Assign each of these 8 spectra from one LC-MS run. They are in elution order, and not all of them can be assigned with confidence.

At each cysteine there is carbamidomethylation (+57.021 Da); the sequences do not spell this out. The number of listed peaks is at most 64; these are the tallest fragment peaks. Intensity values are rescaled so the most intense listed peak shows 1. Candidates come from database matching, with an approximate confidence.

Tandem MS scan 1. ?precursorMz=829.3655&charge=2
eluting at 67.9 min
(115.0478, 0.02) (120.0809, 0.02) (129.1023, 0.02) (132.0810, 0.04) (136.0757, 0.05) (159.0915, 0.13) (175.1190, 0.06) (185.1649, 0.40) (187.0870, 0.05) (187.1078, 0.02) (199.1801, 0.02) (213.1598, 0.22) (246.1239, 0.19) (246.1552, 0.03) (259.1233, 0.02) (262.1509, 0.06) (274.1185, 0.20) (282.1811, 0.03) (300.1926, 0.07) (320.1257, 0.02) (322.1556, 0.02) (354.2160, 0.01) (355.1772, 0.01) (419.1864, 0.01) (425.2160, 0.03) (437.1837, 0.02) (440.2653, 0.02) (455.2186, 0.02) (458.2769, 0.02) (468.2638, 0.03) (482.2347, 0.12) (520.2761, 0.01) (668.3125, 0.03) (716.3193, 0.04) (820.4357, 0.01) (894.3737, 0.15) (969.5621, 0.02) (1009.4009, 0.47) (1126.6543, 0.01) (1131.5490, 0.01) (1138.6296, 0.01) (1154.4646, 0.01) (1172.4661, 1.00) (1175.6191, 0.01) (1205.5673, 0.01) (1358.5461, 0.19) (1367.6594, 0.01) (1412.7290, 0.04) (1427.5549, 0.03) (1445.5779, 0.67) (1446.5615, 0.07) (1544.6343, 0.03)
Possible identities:
1. LVSWYDN[Ammonia-loss]EWGYSR	0.75
Ion assignments: 136.0757 (imm. Y), 159.0915 (imm. W), 175.1190 (y1), 185.1649 (a2), 187.1078 (internal VS), 213.1598 (b2), 246.1239 (internal SW-CO), 262.1509 (y2), 274.1185 (internal SW), 282.1811 (b3-H2O), 300.1926 (b3), 425.2160 (y3), 437.1837 (internal SWY), 468.2638 (b4-H2O), 482.2347 (y4), 668.3125 (y5), 894.3737 (y7), 1009.4009 (y8), 1154.4646 (y9-H2O), 1172.4661 (y9), 1358.5461 (y10), 1427.5549 (y11-H2O), 1445.5779 (y11), 1544.6343 (y12)

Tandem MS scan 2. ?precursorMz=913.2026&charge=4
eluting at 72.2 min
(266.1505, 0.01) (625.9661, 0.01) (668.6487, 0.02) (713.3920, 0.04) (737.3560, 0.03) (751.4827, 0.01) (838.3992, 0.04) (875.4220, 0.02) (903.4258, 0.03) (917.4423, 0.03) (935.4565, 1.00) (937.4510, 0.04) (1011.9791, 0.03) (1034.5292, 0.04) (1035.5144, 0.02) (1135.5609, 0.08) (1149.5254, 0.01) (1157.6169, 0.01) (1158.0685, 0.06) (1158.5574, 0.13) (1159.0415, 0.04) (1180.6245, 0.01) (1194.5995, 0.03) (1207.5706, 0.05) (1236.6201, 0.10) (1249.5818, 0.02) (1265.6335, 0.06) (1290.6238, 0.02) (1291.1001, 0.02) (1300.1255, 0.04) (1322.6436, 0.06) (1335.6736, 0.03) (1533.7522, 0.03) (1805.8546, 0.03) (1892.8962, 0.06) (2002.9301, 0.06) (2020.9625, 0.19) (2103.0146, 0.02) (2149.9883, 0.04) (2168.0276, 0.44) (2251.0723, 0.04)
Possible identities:
1. HTRPGLLSM[Oxidation]ANAGPNTNGSQFFVTTVPTSW[Trp->Kynurenin]LDGR	0.30
2. HTRP[Oxidation]GLLSMANAGPNTNGSQFFVTTVPTSW[Trp->Kynurenin]LDGR	0.05
Same sequence; the site is what is uncertain.
Ion assignments, taking the likeliest candidate: 737.3560 (y6), 838.3992 (y7), 903.4258 (b18^2+), 917.4423 (y8-H2O), 935.4565 (y8), 1034.5292 (y9), 1135.5609 (y10), 1149.5254 (b22-NH3^2+), 1158.0685 (b22^2+), 1194.5995 (b11), 1207.5706 (b23^2+), 1236.6201 (y11), 1249.5818 (b24-NH3^2+), 1265.6335 (b12), 1300.1255 (b25-NH3^2+), 1322.6436 (b13), 1335.6736 (y12), 1533.7522 (b15), 1805.8546 (b18), 1892.8962 (b19), 2002.9301 (b20-H2O), 2020.9625 (b20), 2149.9883 (b21-H2O), 2168.0276 (b21)

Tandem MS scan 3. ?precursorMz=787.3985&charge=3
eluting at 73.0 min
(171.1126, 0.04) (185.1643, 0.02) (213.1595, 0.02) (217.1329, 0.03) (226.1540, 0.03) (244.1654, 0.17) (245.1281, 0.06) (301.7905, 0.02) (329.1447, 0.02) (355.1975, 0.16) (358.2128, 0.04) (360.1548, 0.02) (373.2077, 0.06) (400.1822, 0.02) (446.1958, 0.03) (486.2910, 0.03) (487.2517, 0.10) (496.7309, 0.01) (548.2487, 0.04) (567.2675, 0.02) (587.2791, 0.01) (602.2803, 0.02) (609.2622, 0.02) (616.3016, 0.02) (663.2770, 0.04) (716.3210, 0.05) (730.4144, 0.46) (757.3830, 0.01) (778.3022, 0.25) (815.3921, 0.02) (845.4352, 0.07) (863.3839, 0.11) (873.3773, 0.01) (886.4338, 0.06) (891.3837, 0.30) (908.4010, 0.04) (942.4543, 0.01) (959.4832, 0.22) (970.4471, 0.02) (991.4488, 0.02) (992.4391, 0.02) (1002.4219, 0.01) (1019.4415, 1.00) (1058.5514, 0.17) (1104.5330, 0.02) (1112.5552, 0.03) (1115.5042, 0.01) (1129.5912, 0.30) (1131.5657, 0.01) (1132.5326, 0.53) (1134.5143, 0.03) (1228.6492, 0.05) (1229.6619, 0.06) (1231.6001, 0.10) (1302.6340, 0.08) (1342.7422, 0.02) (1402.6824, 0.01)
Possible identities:
1. N[Ammonia-loss]AIEHDDIQIVAVNDPFIEPK	0.70
Ion assignments: 171.1126 (internal VA), 185.1643 (internal IV-CO), 213.1595 (internal IV), 217.1329 (internal PF-CO), 226.1540 (y2-H2O), 244.1654 (y2), 245.1281 (internal PF), 329.1447 (internal VND), 355.1975 (y3-H2O), 358.2128 (internal PFI), 360.1548 (internal DPF), 373.2077 (y3), 400.1822 (internal AVND), 446.1958 (b8^2+), 486.2910 (y4), 487.2517 (internal PFIE), 548.2487 (b5), 616.3016 (b11^2+), 663.2770 (b6), 730.4144 (y6), 778.3022 (b7), 845.4352 (y7), 863.3839 (a8), 873.3773 (b8-H2O), 891.3837 (b8), 942.4543 (y8-NH3), 959.4832 (y8), 991.4488 (a9), 1002.4219 (b9-NH3), 1019.4415 (b9), 1058.5514 (y9), 1104.5330 (a10), 1112.5552 (y10-NH3), 1115.5042 (b10-NH3), 1129.5912 (y10), 1132.5326 (b10), 1228.6492 (y11), 1229.6619 (y11 isotope), 1231.6001 (b11), 1302.6340 (b12)

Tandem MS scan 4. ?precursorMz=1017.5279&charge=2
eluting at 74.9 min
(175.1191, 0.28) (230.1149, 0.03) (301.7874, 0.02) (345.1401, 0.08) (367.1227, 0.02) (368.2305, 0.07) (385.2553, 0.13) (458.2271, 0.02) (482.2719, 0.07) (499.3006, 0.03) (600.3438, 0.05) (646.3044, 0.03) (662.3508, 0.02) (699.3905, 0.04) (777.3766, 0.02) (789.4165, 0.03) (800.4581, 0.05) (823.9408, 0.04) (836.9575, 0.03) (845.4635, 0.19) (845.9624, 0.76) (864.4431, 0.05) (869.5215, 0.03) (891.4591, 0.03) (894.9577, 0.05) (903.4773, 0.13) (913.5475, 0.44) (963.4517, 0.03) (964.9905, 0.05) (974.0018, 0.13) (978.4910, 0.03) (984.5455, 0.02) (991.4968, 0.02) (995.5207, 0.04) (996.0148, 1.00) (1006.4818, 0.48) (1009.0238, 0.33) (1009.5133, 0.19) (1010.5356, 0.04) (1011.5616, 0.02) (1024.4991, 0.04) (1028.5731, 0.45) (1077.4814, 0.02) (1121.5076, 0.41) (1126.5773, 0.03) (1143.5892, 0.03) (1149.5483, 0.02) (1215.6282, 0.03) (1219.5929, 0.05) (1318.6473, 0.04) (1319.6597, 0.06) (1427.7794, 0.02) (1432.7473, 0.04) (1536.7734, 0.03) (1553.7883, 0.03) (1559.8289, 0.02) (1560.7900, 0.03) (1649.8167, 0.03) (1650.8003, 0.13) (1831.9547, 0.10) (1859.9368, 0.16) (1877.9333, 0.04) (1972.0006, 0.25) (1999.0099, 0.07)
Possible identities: unidentified

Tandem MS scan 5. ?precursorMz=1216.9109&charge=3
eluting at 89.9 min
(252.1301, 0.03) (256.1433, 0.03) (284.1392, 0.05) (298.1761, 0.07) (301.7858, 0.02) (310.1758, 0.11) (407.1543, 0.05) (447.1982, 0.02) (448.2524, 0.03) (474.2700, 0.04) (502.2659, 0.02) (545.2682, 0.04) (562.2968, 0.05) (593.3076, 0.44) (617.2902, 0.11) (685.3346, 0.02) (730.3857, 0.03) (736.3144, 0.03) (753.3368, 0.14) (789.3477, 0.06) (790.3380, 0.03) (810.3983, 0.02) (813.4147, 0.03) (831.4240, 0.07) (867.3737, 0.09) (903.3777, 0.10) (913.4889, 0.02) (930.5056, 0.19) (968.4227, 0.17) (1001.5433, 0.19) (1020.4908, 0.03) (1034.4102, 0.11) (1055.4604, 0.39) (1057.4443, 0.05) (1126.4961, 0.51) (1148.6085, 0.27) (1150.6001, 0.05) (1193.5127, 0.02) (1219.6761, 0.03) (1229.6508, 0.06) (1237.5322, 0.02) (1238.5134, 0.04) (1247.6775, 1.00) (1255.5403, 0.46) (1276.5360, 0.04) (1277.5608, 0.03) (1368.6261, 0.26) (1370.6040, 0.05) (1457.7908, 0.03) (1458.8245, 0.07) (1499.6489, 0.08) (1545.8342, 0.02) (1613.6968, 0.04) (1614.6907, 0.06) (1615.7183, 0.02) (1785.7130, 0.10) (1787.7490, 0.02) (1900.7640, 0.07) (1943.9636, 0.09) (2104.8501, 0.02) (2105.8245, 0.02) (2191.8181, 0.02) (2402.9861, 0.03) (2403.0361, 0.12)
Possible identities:
1. KVGYNPATVAFVPISGFN[Deamidated]GDNMLEASTNCPWYK	0.60
2. KVGYNPATVAFVPISGFNGDN[Deamidated]MLEASTNCPWYK	0.35
Same sequence; the site is what is uncertain.
Ion assignments, taking the likeliest candidate: 256.1433 (internal PW-CO), 284.1392 (internal PW), 298.1761 (internal PIS), 310.1758 (y2), 407.1543 (internal SGFN[Deamidated]), 447.1982 (internal PWY), 448.2524 (b4), 502.2659 (internal PISGF), 545.2682 (b5-NH3), 562.2968 (b5), 593.3076 (y4), 617.2902 (internal PISGFN[Deamidated]), 730.3857 (b7), 736.3144 (y5-NH3), 753.3368 (y5), 813.4147 (b8-H2O), 831.4240 (b8), 867.3737 (y6), 913.4889 (b9-NH3), 930.5056 (b9), 968.4227 (y7), 1001.5433 (b10), 1055.4604 (y8), 1126.4961 (y9), 1148.6085 (b11), 1219.6761 (a12), 1229.6508 (b12-H2O), 1237.5322 (y10-H2O), 1238.5134 (y10-NH3), 1247.6775 (b12), 1255.5403 (y10), 1368.6261 (y11), 1457.7908 (b14), 1499.6489 (y12), 1613.6968 (y13), 1614.6907 (y13 isotope), 1900.7640 (y16), 2104.8501 (y18)

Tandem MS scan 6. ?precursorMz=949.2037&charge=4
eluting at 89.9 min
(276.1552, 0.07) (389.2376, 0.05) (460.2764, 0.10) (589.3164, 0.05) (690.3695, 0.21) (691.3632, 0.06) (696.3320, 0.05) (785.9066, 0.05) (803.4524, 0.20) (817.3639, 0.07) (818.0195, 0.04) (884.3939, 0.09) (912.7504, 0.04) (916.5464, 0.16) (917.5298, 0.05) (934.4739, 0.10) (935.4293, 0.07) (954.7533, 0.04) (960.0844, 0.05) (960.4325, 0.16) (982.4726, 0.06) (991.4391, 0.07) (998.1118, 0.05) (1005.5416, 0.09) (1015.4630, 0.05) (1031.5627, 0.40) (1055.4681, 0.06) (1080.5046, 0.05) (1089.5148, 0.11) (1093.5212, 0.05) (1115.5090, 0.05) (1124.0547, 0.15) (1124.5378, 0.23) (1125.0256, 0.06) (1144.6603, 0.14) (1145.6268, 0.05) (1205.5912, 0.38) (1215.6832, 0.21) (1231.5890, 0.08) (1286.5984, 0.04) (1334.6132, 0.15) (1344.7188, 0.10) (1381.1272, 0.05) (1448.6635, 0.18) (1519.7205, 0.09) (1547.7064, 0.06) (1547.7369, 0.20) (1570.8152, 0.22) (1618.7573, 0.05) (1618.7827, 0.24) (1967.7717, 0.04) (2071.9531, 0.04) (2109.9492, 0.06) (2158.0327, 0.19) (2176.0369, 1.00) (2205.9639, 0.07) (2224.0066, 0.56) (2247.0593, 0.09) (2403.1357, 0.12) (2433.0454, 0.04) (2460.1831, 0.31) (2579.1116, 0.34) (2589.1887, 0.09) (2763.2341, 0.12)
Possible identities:
1. KKYGQSAGNVGDEGGVAPDIQNPEEALDLITEAIEK with a calcium ion in place of two protons (+37.947 Da) (unlocalised)	0.90
Ion assignments: 276.1552 (y2), 389.2376 (y3), 460.2764 (y4), 589.3164 (y5), 690.3695 (y6), 696.3320 (b14^2+), 785.9066 (y14^2+), 803.4524 (y7), 817.3639 (b24^3+), 916.5464 (y8), 934.4739 (b9), 960.0844 (b28^3+), 991.4391 (b20^2+), 1031.5627 (y9), 1055.4681 (b21^2+), 1115.5090 (y20-NH3^2+), 1124.0547 (y20^2+), 1144.6603 (y10), 1205.5912 (b12), 1215.6832 (y11), 1286.5984 (y24-NH3^2+), 1334.6132 (b13), 1344.7188 (y12), 1381.1272 (y26^2+), 1448.6635 (b15), 1547.7369 (b16), 1570.8152 (y14), 1618.7827 (b17), 2109.9492 (b21), 2158.0327 (y19-H2O), 2176.0369 (y19), 2205.9639 (b22-H2O), 2224.0066 (b22), 2247.0593 (y20), 2403.1357 (y22), 2433.0454 (b24-NH3), 2460.1831 (y23), 2579.1116 (b25), 2589.1887 (y24), 2763.2341 (b27)

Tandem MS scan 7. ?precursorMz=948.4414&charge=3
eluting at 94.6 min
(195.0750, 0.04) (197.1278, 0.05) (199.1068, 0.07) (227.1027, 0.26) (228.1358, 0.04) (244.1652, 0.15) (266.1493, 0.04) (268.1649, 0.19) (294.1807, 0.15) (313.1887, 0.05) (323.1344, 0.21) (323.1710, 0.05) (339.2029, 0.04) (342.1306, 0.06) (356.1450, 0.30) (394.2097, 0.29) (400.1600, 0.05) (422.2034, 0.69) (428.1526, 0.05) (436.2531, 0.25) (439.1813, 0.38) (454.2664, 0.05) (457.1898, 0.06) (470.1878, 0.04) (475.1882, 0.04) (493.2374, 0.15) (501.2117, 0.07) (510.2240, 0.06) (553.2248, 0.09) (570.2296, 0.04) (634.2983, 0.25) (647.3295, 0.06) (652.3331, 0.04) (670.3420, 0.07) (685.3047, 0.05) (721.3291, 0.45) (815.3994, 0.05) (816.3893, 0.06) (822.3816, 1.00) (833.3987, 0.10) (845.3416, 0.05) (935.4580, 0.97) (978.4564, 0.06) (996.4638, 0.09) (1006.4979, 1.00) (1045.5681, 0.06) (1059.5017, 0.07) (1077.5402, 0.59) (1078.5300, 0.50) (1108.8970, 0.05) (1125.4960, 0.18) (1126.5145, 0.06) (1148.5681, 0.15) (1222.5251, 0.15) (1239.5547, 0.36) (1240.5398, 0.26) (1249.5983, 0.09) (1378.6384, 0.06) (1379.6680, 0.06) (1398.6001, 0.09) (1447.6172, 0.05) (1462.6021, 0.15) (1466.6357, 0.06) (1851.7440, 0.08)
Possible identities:
1. GPSVLSEYYENPEETAAALTSD[Dehydrated]GWFK	0.85
Modified residues: dehydration on D22
Monoisotopic mass: 2842.2974 Da
Share of listed intensity explained: 62%
Cleavages seen: 16 of 25
Ion assignments: 199.1068 (internal PE-CO), 227.1027 (internal PE), 294.1807 (y2), 323.1710 (b4-H2O), 356.1450 (internal PEE), 428.1526 (internal SD[Dehydrated]GW), 436.2531 (b5-H2O), 454.2664 (b5), 457.1898 (internal PEET), 470.1878 (internal ENPE), 634.2983 (y5), 652.3331 (b7-H2O), 670.3420 (b7), 721.3291 (y6), 815.3994 (b8-H2O), 822.3816 (y7), 833.3987 (b8), 935.4580 (y8), 978.4564 (b9-H2O), 996.4638 (b9), 1006.4979 (y9), 1077.5402 (y10), 1125.4960 (b10), 1148.5681 (y11), 1222.5251 (b11-NH3), 1239.5547 (b11), 1249.5983 (y12), 1378.6384 (y13), 1447.6172 (b13-H2O)

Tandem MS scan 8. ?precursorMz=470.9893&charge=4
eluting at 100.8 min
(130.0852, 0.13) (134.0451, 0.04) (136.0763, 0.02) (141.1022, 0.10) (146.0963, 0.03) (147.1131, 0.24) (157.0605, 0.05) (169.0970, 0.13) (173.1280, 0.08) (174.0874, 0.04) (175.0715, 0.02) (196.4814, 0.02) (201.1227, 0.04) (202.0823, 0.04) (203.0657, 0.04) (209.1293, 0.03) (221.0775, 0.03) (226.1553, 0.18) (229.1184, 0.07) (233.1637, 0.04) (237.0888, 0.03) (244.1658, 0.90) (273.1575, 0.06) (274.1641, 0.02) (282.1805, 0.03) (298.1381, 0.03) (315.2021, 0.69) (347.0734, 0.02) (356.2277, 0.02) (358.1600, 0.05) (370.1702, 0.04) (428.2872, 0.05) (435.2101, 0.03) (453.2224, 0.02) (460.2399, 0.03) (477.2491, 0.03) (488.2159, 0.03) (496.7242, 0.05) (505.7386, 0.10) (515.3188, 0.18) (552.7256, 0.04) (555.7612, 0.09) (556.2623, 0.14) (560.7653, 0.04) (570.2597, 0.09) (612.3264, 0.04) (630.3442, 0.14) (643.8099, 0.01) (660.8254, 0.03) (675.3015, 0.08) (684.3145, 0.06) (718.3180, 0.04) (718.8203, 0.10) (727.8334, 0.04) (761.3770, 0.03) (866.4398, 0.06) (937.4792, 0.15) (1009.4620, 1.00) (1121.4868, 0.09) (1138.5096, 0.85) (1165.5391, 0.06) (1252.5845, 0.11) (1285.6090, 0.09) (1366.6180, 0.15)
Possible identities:
1. NSPAIIFIDEIDSIAPK with a calcium ion in place of two protons (+37.947 Da); the site is not settled	0.90
Ion assignments: 130.0852 (y1-NH3), 141.1022 (internal PA-CO), 147.1131 (y1), 169.0970 (internal PA), 173.1280 (internal SI-CO), 174.0874 (a2), 175.0715 (internal DS-CO), 201.1227 (internal SI), 202.0823 (b2), 203.0657 (internal DS), 226.1553 (y2-H2O), 229.1184 (internal ID), 244.1658 (y2), 282.1805 (internal PAI), 315.2021 (y3), 358.1600 (internal EID), 370.1702 (b4), 428.2872 (y4), 515.3188 (y5), 560.7653 (y10-H2O^2+), 630.3442 (y6), 1009.4620 (b9), 1121.4868 (b10-NH3), 1138.5096 (b10), 1285.6090 (y11), 1366.6180 (b12)

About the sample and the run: Sample: Sordaria macrospora. Sample details: strain: R19027 (wild type); genotype: wild type; genome: PRJNA391581; material: mycelium; time: 7 days; medium: BMM liquid medium; method: trypsin digestion, pH 8. Digestion: trypsin.